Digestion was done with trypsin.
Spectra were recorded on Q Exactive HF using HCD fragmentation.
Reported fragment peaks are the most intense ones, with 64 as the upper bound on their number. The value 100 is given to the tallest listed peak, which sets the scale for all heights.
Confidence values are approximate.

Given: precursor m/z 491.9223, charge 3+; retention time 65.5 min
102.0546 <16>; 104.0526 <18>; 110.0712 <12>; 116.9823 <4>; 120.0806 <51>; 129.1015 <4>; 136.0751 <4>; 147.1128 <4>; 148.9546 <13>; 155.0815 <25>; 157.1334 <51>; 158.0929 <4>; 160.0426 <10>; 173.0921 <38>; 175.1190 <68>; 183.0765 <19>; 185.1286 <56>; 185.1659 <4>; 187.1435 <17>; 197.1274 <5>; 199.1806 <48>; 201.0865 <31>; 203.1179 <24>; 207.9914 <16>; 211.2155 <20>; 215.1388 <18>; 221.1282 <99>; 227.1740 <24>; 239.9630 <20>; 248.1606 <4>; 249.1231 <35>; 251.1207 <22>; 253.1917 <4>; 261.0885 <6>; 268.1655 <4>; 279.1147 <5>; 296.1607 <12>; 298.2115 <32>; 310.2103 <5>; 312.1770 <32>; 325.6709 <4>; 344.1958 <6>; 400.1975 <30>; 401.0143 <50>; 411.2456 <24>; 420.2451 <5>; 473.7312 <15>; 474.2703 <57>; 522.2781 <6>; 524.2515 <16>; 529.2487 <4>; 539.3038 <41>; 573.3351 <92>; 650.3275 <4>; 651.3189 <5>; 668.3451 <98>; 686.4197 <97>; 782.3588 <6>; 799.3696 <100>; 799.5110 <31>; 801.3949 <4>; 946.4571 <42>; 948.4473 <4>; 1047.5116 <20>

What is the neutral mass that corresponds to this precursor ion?
1472.745 Da = 3 × (m/z − 1.00728).

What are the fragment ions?
a1 (102.0546), imm. M (104.0526), imm. H (110.0712), imm. F (120.0806), y1-NH3 (158.0929), a2 (173.0921), y1 (175.1190), b2-H2O (183.0765), b2 (201.0865), b3-H2O (296.1607), internal-ALL (298.2115), y2 (312.1770), y5-H2O++ (325.6709), y6++ (400.1975), y3 (411.2456), y7++ (473.7312), y4-NH3 (522.2781), y8++ (524.2515), y4 (539.3038), b11++ (650.3275), y5-NH3 (651.3189), y5 (668.3451), y6-NH3 (782.3588), y7 (946.4571), y8 (1047.5116)

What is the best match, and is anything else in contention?
EALLTFMEQVHR (confidence 99%)

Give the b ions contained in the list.
b2 and b11.

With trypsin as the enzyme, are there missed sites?
None present.

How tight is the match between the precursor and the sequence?
The calculated m/z is 491.9221, so the error is +0.3 ppm.